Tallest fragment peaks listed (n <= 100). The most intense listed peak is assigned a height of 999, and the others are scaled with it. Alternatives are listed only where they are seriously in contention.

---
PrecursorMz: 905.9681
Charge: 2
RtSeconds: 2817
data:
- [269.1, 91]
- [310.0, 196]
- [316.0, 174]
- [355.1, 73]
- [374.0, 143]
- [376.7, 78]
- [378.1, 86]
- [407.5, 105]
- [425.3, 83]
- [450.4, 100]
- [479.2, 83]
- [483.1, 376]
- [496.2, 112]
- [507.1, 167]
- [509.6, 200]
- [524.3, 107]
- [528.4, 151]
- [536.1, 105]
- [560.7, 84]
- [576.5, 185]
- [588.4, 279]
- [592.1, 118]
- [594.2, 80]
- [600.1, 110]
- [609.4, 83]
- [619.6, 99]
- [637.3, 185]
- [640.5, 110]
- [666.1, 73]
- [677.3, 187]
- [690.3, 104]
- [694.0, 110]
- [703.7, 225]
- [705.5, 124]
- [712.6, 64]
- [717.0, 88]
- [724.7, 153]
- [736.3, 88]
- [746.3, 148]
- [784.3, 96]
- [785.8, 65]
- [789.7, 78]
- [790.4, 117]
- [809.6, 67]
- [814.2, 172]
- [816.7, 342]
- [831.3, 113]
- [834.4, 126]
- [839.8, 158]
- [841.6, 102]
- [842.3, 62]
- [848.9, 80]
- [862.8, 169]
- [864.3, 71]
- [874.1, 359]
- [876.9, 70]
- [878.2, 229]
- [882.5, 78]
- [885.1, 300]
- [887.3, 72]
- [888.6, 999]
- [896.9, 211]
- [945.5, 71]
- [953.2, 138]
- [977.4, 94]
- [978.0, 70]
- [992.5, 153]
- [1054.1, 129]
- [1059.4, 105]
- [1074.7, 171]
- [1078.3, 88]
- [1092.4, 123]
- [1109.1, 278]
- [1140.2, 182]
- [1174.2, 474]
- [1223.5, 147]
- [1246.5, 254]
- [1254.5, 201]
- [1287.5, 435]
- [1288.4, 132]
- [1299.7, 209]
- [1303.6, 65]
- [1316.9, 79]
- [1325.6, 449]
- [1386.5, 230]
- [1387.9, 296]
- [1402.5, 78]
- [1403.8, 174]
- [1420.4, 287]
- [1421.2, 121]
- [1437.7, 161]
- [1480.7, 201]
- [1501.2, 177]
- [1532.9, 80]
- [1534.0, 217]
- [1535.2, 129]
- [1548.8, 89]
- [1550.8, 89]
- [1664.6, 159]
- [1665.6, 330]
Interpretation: YFNVLDENLDTIINK (99%)
Modifications: none; Chemical formula: C82H127N19O27; Mass error: +3.7 ppm; Bonds covered: 9 of 14; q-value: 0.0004; From protein: Flagellar hook-associated protein 1 (flgK, A0A5D0WP00); Position in protein: 517-531; Measured neutral mass: 1809.922 Da; Order not fixed by the main ion series: Y1-N3, E7-N8, L9-D10, T11-I12
Identified fragments: y10 1174.2, y11 1287.5, y7 816.7, y5 588.4, y12 1386.5, precursor-H2O++ 896.9, b5 637.3, b4-NH3 507.1, b12 1437.7, b14 1664.6, b10 1223.5, y3 374.0, y11 13C 1288.4, a4 496.2, y12++ 694.0, b4 524.3, y9 1059.4, b8-H2O 977.4, b13 1550.8, a5 609.4, b3 425.3, b7-NH3 864.3

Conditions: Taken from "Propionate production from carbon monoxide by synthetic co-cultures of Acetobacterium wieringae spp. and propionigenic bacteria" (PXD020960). Organisms in this study: Acetobacterium wieringae and Anaerotignum neopropionicum DSM 3847. Conditions of this sample: strain: Acetobacterium wieringae strain JM + Anaerotignum neopropionicum DSM 3847; material: cell pellet; treatment: carbon monoxide with 20 mM acetate; medium: basal medium with 1 mM formate, 0.1 g/L yeast extract, 20 mM acetate, CO/N2/CO2 (50:30:20) headspace; time: day 15; extract: SDS lysate, in-gel trypsin digest; fraction: gel slice 2. Proteins were digested with trypsin. For these measurements the instrument was LTQ Orbitrap and fragmentation was done by CID. The fragment scans are low resolution (about ±0.5 m/z).